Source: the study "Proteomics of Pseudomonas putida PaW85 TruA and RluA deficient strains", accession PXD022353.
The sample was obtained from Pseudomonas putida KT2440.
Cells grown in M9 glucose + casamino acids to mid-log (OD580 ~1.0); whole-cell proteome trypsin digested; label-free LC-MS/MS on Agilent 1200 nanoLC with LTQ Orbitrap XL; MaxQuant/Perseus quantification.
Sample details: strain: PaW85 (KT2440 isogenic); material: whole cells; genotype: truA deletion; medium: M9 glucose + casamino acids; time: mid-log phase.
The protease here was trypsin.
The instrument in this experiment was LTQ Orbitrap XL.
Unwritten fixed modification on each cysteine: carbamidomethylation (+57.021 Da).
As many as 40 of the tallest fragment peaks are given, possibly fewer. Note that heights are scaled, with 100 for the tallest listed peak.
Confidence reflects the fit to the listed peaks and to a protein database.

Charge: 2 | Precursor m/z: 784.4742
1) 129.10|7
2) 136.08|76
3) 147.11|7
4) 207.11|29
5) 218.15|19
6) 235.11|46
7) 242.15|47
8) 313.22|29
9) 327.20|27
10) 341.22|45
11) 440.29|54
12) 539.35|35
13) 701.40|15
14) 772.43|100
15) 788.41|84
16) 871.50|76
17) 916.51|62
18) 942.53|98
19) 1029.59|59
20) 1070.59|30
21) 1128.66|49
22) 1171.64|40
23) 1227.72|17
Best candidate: IGAVVVLKGGDVELAK (high)
Explained intensity: 52%
Backbone bonds with an ion: 8 of 15
Residues whose order the peaks leave open: I1-A3, G9-L14
Annotation:
| m/z | ion |
|---|---|
| 129.10 | y1-H2O |
| 147.11 | y1 |
| 218.15 | y2 |
| 242.15 | b3 |
| 313.22 | y3-H2O |
| 327.20 | internal-GAVV |
| 341.22 | b4 |
| 440.29 | b5 |
| 539.35 | b6 |
| 788.41 | y8 |
| 916.51 | y9 |
| 1029.59 | y10 |
| 1128.66 | y11 |
| 1227.72 | y12 |
Apparently also in the isolation window: AYYTQAVAQDVALR [z=2] - b2 235.11, y6 701.40, y7 772.43, y8 871.50, y9 942.53, y10 1070.59, y11 1171.64